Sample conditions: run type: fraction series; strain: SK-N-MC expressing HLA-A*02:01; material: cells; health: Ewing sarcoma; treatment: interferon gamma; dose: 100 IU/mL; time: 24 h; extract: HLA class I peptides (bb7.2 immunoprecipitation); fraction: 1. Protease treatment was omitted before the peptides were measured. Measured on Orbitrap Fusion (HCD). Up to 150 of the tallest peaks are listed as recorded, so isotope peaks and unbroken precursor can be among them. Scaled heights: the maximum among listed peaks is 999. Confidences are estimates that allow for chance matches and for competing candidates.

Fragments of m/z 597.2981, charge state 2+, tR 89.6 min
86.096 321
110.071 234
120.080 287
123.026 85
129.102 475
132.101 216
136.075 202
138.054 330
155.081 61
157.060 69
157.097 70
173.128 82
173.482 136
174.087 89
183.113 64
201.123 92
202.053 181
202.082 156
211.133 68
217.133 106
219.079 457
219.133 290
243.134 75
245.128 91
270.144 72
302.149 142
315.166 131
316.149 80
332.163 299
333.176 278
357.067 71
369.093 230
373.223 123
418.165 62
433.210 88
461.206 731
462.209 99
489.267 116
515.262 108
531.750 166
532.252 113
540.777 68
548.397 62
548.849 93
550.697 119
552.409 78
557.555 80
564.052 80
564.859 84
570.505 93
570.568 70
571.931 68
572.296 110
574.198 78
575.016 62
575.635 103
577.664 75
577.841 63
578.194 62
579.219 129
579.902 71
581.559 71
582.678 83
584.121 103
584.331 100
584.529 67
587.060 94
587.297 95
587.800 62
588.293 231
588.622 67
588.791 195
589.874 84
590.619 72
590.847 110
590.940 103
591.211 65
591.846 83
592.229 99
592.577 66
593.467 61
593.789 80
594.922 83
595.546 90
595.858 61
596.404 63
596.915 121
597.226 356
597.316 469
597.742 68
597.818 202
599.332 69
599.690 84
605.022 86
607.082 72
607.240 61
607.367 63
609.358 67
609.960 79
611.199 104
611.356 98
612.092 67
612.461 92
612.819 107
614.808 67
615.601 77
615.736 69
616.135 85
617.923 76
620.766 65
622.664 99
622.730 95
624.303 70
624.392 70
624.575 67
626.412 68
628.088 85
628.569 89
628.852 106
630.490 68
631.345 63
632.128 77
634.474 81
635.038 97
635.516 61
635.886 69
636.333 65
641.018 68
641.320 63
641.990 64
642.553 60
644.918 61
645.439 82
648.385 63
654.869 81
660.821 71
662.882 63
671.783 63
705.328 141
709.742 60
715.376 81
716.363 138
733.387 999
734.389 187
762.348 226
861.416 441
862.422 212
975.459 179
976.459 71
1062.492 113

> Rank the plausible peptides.
AM(ox)LEPFGVNSL (high, 99%)

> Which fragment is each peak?
132.101: y1
219.133: y2
333.176: y3
489.267: y5
636.333: y6
733.387: y7
219.079: b2
332.163: b3
461.206: b4
705.328: b6
762.348: b7
861.416: b8
975.459: b9
1062.492: b10
201.123: y2-H2O
315.166: y3-H2O
316.149: y3-NH3
715.376: y7-H2O
716.363: y7-NH3
155.081: b2-CH4SO
433.210: a4
588.293: p-H2O²⁺
129.102: int. GV-CO
157.097: int. GV
174.087: int. NS-CO
202.082: int. NS
217.133: int. PF-CO
243.134: int. LE
245.128: int. PF
302.149: int. PFG
515.262: int. PFGVN
86.096: immonium L/I
120.080: immonium F
462.209: b4 M+1
588.791: p-H2O²⁺ M+1
734.389: y7 M+1
862.422: b8 M+1
976.459: b9 M+1

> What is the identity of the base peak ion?
The peak at m/z 733.387 belongs to y7, i.e. the last 7 residues (PFGVNSL), charge 1+.

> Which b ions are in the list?
b2, b3, b4, b6, b7, b8, b9 and b10.